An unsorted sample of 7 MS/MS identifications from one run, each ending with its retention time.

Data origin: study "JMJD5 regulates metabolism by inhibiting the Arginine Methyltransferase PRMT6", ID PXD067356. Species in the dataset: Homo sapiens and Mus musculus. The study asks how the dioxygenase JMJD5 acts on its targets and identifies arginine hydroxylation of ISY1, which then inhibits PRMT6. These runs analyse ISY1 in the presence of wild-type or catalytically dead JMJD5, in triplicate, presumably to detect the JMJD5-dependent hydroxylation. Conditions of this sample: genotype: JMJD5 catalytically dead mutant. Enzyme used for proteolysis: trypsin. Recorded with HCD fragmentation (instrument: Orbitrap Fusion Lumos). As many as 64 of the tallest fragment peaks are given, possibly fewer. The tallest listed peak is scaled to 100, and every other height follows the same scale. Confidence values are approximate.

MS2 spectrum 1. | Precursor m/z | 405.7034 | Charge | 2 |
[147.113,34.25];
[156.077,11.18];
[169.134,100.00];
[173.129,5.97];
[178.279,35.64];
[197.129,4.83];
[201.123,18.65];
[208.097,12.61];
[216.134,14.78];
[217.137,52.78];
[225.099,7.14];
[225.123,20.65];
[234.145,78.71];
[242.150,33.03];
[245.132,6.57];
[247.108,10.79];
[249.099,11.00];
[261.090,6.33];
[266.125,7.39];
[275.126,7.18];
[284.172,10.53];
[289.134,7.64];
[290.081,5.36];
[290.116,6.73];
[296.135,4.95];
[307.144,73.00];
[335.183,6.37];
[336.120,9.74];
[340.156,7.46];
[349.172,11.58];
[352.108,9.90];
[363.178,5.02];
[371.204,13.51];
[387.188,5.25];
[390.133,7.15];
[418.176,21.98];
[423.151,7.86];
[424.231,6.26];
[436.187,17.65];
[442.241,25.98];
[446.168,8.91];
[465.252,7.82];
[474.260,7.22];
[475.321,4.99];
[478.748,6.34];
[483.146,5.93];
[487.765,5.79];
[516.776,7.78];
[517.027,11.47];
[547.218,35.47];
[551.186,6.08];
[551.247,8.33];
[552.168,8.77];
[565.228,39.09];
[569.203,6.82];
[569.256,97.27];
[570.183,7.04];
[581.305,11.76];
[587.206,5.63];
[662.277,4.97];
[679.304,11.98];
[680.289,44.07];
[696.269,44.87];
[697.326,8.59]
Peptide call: LQYGDSK (98%)
Annotated peaks:
- y1, 147.113
- y2, 234.145
- y3, 349.172
- y5, 569.256
- b2, 242.150
- y2-H2O, 216.134
- y5-H2O, 551.247
- y6-H2O, 679.304
- y6-NH3, 680.289
- y6-H2O++, 340.156
- b2-NH3, 225.123
- internal YGD, 336.120
- internal YGDS, 423.151
Recorded at 11.8 min

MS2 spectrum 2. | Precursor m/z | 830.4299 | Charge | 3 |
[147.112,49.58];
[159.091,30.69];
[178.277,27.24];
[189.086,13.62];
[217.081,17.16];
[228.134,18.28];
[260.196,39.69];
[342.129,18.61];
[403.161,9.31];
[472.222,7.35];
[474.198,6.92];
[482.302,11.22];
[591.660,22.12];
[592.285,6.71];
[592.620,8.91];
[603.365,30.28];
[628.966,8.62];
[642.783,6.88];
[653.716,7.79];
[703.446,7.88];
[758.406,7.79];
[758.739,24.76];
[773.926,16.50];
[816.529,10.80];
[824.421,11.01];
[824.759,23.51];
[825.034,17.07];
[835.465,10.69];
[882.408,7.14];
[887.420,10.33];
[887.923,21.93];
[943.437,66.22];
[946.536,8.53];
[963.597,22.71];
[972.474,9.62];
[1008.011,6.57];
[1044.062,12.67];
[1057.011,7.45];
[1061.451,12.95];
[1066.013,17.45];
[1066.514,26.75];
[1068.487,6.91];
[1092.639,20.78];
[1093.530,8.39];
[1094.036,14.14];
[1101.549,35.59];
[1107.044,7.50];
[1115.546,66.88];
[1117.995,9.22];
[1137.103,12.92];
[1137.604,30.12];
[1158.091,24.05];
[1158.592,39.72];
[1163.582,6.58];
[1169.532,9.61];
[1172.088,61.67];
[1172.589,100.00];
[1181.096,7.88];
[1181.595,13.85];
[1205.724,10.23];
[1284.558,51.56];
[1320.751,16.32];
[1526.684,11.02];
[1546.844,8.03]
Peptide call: SEWAQRANPEDLEFIRSTVLK (99%)
Annotated peaks:
- y1, 147.112
- y2, 260.196
- y6, 703.446
- y7, 816.529
- y8, 963.597
- y8++, 482.302
- y9, 1092.639
- y10, 1205.724
- y10++, 603.365
- y11, 1320.751
- y13, 1546.844
- y13++, 773.926
- y18++, 1044.062
- y19++, 1137.103
- y19+++, 758.406
- b2, 217.081
- b3, 403.161
- b4, 474.198
- b8, 943.437
- b8++, 472.222
- b10, 1169.532
- b11, 1284.558
- b11++, 642.783
- b13, 1526.684
- b18++, 1066.013
- b19++, 1115.546
- b20++, 1172.088
- b18-H2O++, 1057.011
- b20-NH3++, 1163.582
- a2, 189.086
- p-H2O+++, 824.421
- p-NH3+++, 824.759
- internal PED, 342.129
- imm W, 159.091
- b18++ isotope, 1066.514
- y19++ isotope, 1137.604
- b20++ isotope, 1172.589
Recorded at 42.5 min

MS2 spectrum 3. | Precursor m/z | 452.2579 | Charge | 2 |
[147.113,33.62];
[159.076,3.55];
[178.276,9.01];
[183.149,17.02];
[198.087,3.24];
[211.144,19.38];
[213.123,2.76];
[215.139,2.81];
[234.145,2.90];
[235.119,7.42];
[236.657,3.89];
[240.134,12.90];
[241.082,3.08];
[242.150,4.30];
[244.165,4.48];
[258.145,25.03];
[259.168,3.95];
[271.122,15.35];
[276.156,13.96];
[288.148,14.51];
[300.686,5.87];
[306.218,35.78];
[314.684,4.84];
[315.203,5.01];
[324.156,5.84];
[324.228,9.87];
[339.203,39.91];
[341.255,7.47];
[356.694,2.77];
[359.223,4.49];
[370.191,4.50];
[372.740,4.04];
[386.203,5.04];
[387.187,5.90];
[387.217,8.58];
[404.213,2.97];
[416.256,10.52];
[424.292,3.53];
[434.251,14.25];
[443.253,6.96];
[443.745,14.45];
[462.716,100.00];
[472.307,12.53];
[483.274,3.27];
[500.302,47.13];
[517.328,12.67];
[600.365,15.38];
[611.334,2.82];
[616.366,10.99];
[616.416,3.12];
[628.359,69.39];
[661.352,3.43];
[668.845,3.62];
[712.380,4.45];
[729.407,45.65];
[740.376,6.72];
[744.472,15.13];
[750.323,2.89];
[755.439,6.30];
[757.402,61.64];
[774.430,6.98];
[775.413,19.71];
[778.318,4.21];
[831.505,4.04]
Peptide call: MRVLQEK (99%)
Annotated peaks:
- y1, 147.113
- y2, 276.156
- y3, 404.213
- y5, 616.366
- b2, 288.148
- b3, 387.217
- b4, 500.302
- b5, 628.359
- b5++, 314.684
- b6, 757.402
- y2-H2O, 258.145
- y3-H2O, 386.203
- y3-NH3, 387.187
- y6-NH3, 755.439
- b2-NH3, 271.122
- b3-NH3, 370.191
- b4-NH3, 483.274
- b5-NH3, 611.334
- b6-NH3, 740.376
- a3, 359.223
- a4, 472.307
- a5, 600.365
- a6, 729.407
- p-H2O++, 443.253
- p-NH3++, 443.745
- internal LQ, 242.150
Recorded at 18.1 min

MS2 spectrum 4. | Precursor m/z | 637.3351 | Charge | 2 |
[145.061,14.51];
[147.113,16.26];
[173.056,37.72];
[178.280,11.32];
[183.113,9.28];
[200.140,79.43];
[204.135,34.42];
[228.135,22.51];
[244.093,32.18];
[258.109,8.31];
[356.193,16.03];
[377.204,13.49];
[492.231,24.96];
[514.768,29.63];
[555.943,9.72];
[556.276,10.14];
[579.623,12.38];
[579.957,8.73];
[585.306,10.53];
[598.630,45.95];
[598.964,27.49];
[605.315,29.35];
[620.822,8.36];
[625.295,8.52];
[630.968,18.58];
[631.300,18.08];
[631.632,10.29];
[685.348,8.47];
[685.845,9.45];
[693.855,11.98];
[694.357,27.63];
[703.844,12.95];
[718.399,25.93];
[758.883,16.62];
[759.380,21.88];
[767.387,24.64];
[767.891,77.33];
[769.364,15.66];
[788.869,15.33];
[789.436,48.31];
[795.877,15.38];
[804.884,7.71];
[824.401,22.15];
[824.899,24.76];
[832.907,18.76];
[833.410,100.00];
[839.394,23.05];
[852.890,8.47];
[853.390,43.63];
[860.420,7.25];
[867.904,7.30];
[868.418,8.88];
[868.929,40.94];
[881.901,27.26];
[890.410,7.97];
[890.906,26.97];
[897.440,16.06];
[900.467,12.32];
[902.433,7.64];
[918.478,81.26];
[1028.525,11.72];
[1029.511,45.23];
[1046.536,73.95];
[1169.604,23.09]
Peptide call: NLQEALIDTEK (99%)
Annotated peaks:
- y1, 147.113
- y3, 377.204
- y4, 492.231
- y5, 605.315
- y6, 718.399
- y7, 789.436
- y8, 918.478
- y9, 1046.536
- b2, 228.135
- b3, 356.193
- b5, 556.276
- y8-H2O, 900.467
- y9-H2O, 1028.525
- y9-NH3, 1029.511
- y9-H2O++, 514.768
- a2, 200.140
Recorded at 33.3 min

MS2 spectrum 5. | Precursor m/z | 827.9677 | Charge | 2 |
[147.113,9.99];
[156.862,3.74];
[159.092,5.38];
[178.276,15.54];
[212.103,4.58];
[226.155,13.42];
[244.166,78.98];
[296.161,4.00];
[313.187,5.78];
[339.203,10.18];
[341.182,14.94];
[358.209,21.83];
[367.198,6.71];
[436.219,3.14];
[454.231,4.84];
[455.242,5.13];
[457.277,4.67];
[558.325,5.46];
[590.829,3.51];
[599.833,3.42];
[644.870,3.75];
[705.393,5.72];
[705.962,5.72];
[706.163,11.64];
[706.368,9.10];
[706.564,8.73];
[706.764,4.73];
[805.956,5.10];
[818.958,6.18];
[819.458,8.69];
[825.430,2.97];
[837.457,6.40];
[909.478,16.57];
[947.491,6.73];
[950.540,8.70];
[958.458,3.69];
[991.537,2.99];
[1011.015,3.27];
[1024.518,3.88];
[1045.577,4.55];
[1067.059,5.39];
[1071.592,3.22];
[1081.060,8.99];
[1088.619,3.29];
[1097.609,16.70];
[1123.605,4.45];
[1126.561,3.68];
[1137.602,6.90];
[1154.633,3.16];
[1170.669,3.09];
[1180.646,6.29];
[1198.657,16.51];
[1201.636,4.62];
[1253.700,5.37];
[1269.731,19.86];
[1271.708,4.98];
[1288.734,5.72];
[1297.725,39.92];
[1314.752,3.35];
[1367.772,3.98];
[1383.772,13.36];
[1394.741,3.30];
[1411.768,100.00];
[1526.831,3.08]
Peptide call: [Gln->pyro-Glu]-QVGVSLNRIFTVNPK (98%)
Annotated peaks:
- y1, 147.113
- y2, 244.166
- y3, 358.209
- y4, 457.277
- y5, 558.325
- y6, 705.393
- y9, 1088.619
- y11, 1288.734
- y11++, 644.870
- b4, 367.198
- b5, 454.231
- b8, 837.457
- b9, 950.540
- b10, 1097.609
- b11, 1198.657
- b11++, 599.833
- b12, 1297.725
- b13, 1411.768
- y2-H2O, 226.155
- y3-NH3, 341.182
- y9-NH3, 1071.592
- y11-NH3, 1271.708
- b5-H2O, 436.219
- b11-H2O, 1180.646
- b11-H2O++, 590.829
- b13-NH3, 1394.741
- a4, 339.203
- a11, 1170.669
- a12, 1269.731
- a13, 1383.772
- p-H2O++, 818.958
- p-NH3++, 819.458
- internal NP, 212.103
Recorded at 46.7 min

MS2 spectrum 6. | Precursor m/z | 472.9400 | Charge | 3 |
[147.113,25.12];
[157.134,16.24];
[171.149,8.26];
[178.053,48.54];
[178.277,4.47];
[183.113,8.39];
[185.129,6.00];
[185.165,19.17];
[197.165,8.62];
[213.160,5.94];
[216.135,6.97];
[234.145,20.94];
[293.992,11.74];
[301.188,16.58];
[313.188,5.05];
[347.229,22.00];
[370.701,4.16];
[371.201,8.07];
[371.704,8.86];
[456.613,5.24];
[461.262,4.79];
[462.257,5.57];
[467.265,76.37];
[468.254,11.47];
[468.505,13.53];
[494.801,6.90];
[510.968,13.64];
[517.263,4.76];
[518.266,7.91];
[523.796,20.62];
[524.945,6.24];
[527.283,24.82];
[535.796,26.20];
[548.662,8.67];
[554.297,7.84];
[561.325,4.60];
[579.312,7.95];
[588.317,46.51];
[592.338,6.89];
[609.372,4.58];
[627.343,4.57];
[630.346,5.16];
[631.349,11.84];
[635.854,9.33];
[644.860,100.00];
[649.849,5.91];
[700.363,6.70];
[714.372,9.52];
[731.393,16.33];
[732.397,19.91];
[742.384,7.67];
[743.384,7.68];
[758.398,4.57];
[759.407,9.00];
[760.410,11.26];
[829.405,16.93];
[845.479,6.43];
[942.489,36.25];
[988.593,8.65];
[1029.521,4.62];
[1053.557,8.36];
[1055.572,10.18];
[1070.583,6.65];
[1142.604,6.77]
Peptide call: KLETREVVDLSK (99%)
Annotated peaks:
- y1, 147.113
- y2, 234.145
- y3, 347.229
- y4, 462.257
- y5, 561.325
- y9++, 523.796
- y10++, 588.317
- y11++, 644.860
- b9, 1070.583
- b9++, 535.796
- b10++, 592.338
- b11++, 635.854
- y2-H2O, 216.135
- y10-H2O++, 579.312
- b6-NH3++, 370.701
- b9-NH3, 1053.557
- b9-NH3++, 527.283
- b11-NH3++, 627.343
- p-NH3+++, 467.265
Further peaks fit a co-eluting peptide: ALQLSEPGK (2+), giving b2 185.129, y3 301.188, b3 313.188, y5 517.263, y6 630.346
Recorded at 26.0 min

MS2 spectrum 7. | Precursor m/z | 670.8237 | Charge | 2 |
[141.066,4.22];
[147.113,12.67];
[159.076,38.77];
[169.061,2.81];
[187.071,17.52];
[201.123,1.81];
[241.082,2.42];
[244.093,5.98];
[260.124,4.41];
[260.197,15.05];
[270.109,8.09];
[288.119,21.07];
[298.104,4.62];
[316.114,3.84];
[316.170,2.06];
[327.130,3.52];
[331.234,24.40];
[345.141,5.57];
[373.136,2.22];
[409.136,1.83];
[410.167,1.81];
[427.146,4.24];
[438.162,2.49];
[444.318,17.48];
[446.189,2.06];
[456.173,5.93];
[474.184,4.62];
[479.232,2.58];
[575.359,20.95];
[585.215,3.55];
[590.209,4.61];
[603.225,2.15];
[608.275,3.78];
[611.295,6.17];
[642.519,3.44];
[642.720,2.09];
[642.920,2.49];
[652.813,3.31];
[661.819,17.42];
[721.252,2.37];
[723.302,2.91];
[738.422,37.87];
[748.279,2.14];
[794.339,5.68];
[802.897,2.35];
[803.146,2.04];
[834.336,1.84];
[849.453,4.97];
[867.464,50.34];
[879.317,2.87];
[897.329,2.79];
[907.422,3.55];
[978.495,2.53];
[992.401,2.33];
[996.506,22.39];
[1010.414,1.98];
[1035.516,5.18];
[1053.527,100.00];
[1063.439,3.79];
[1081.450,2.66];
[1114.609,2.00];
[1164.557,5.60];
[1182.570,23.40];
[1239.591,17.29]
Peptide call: TGEGEEYMLALK (99%)
Annotated peaks:
- y1, 147.113
- y2, 260.197
- y3, 331.234
- y4, 444.318
- y5, 575.359
- y6, 738.422
- y7, 867.464
- y8, 996.506
- y9, 1053.527
- y10, 1182.570
- y11, 1239.591
- b2, 159.076
- b3, 288.119
- b4, 345.141
- b5, 474.184
- b6, 603.225
- b8, 897.329
- b9, 1010.414
- b10, 1081.450
- y7-H2O, 849.453
- y8-H2O, 978.495
- y9-H2O, 1035.516
- y10-H2O, 1164.557
- y11-H2O++, 611.295
- b2-H2O, 141.066
- b3-H2O, 270.109
- b4-H2O, 327.130
- b5-H2O, 456.173
- b6-H2O, 585.215
- b7-H2O, 748.279
- b8-H2O, 879.317
- b9-H2O, 992.401
- b10-H2O, 1063.439
- a3, 260.124
- a5, 446.189
- p-H2O++, 661.819
- internal GE-H2O, 169.061
- internal GE, 187.071
- internal GEG, 244.093
- internal EGE-H2O, 298.104
- internal EGE, 316.114
- internal MLA, 316.170
- internal GEGE, 373.136
- internal YMLA, 479.232
Recorded at 36.6 min